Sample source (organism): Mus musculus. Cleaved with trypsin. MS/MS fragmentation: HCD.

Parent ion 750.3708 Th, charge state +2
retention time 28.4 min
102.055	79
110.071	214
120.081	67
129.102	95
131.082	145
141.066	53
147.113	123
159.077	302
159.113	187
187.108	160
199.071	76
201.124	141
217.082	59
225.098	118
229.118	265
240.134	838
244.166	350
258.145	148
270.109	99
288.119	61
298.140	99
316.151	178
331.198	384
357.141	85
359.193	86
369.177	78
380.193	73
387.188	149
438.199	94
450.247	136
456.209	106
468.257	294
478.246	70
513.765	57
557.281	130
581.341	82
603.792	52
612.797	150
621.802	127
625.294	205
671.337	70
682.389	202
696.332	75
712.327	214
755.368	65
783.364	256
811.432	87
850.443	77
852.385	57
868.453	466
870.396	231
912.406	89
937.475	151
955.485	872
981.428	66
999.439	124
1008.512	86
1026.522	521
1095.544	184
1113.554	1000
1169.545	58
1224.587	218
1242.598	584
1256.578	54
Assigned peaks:
* 1113.554 = y11+
* 955.485 = y9+
* 240.134 = b3-H2O+
* 1242.598 = y12+
* 1026.522 = y10+
* 868.453 = y8+
* 331.198 = y3+
* 244.166 = y2+
* 159.077 = b2+
* 468.257 = y4+
* 229.118 = int VE
* 1224.587 = y12-H2O+
* 110.071 = H immonium
* 682.389 = y6+
* 159.113 = int SV-CO
* 1095.544 = y11-H2O+
* 316.151 = int SVE
* 187.108 = int SV
* 937.475 = y9-H2O+
* 612.797 = y12-H2O++
* 387.188 = b4+
* 258.145 = b3+
* 131.082 = a2+
* 201.124 = int VE-CO
* 450.247 = y4-H2O+
* 557.281 = y11++
* 621.802 = y12++
* 147.113 = y1+
* 225.098 = int HS
* 456.209 = b5-H2O+
* 270.109 = int ESA-H2O
* 298.140 = int SVE-H2O
* 129.102 = y1-H2O+
* 811.432 = y7+
* 1008.512 = y10-H2O+
* 359.193 = a4+
* 581.341 = y5+
* 102.055 = E immonium
* 369.177 = b4-H2O+
* 850.443 = y8-H2O+
* 199.071 = int ES-H2O
* 478.246 = y9++
* 671.337 = y13++
* 288.119 = int ESA
* 217.082 = int ES
* 1169.545 = b12+
* 513.765 = y10++
* 1256.578 = b13+
* 141.066 = b2-H2O+
Candidates:
#1 ASVESASGETLHSPK (99%)
Modifications: none
Calculated mass: 1498.7264 Da
Cleavages seen: 13 of 14
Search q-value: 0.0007
Protein match: Alpha-2-HS-glycoprotein (Ahsg, P29699)
Position in protein: 308-322
Species: Mus musculus
Measured neutral mass: 1498.727 Da
Order taken from the database: A1-S2